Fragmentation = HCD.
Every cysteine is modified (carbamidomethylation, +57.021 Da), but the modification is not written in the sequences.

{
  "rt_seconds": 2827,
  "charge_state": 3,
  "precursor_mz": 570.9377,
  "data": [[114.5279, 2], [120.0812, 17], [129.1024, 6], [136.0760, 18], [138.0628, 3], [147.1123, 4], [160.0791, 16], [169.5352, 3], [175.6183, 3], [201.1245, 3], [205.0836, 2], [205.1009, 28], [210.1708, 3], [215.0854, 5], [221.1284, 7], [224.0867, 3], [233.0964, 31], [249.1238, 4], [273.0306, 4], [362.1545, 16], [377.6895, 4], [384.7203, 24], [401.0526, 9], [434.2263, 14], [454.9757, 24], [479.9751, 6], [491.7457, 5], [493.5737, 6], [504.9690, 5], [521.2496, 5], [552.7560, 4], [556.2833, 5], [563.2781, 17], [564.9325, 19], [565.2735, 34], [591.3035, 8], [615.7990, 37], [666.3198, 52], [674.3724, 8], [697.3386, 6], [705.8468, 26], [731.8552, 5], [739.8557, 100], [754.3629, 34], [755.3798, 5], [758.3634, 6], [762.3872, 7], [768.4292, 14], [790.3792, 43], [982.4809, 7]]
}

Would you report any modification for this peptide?
No, none to report.

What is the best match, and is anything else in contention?
- MTFTTFDLGGHEQAR (0.99)

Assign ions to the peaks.
ion	m/z
y6	697.3386
y7	754.3629
y7++	377.6895
y8++	434.2263
y9	982.4809
y9++	491.7457
y10++	565.2735
y11++	615.7990
y12++	666.3198
y13++	739.8557
y13+++	493.5737
y14++	790.3792
b2	233.0964
b2-H2O	215.0854
b3-H2O	362.1545
a2	205.1009
p-H2O+++	564.9325
internal TF-CO	221.1284
internal TF	249.1238
imm(F)	120.0812